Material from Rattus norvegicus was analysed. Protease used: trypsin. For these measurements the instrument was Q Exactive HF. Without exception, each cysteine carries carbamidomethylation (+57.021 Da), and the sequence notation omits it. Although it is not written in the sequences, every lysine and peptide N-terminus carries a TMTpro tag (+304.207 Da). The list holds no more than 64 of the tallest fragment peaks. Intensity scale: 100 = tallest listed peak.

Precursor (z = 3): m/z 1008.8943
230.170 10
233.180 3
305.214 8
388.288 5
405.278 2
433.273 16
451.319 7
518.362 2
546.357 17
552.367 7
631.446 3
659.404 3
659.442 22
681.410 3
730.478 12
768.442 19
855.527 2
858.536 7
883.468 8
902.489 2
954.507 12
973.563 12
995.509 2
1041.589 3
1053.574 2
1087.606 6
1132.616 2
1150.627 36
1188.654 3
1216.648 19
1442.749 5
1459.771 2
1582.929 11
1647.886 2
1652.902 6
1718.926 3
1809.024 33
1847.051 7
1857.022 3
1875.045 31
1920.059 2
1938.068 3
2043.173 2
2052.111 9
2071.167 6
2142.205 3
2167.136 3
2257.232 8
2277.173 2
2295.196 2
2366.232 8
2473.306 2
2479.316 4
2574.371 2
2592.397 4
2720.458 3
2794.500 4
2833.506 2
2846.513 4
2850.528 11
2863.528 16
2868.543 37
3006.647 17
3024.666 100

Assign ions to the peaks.
451.319: y_1; 552.367: y_2; 681.410: y_3; 768.442: y_4; 883.468: y_5; 954.507: y_6; 1053.574: y_7; 1150.627: y_8; 1582.929: y_9; 1809.024: y_11; 1938.068: y_12; 2052.111: y_13; 2167.136: y_14; 2295.196: y_15; 2366.232: y_16; 2479.316: y_17; 2592.397: y_18; 433.273: b_1; 546.357: b_2; 659.442: b_3; 730.478: b_4; 858.536: b_5; 973.563: b_6; 1087.606: b_7; 1216.648: b_8; 1442.749: b_10; 1875.045: b_11; 2071.167: b_13; 2142.205: b_14; 2257.232: b_15; 2473.306: b_17; 2574.371: b_18; 1132.616: y_8-H2O; 1920.059: y_12-H2O; 2277.173: y_15-H2O; 1857.022: b_11-H2O; 405.278: a_1; 518.362: a_2; 631.446: a_3; 1188.654: a_8; 1847.051: a_11; 2043.173: a_13; 3024.666: parent; 659.404: int PEK; 855.527: int PEKPV; 305.214: tag ion

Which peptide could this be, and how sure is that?
  QLIAQDNEPEKPVADSETK, 0.99

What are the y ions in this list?
y1, y2, y3, y4, y5, y6, y7, y8, y9, y11, y12, y13, y14, y15, y16, y17 and y18.